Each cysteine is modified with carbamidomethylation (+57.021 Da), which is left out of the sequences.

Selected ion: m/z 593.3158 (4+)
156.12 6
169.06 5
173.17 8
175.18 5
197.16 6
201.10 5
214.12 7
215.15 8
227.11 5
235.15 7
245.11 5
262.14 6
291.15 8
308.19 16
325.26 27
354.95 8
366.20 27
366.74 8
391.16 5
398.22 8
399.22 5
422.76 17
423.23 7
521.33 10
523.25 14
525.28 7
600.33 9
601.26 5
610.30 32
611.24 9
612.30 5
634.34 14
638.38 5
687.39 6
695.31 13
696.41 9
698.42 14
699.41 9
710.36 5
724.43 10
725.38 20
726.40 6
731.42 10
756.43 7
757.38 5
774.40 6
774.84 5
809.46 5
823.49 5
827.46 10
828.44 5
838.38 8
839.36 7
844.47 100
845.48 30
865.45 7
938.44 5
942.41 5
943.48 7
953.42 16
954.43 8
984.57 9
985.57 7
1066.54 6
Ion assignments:
y15^3: 521.33
b4: 398.22
b19^2: 953.42
b6 or b12^2: 610.30
Shortlist: {"NLGIIVSLGHSQATANQAETAFK": "40%"}

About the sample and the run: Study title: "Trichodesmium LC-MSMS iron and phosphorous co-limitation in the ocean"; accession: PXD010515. The sample material stems from Trichodesmium erythraeum IMS101. Sample details: strain: IMS101. The digesting enzyme was trypsin. Measurements were performed with Orbitrap Fusion as the instrument. Low-resolution MS/MS; allow 0.5 m/z on fragment masses.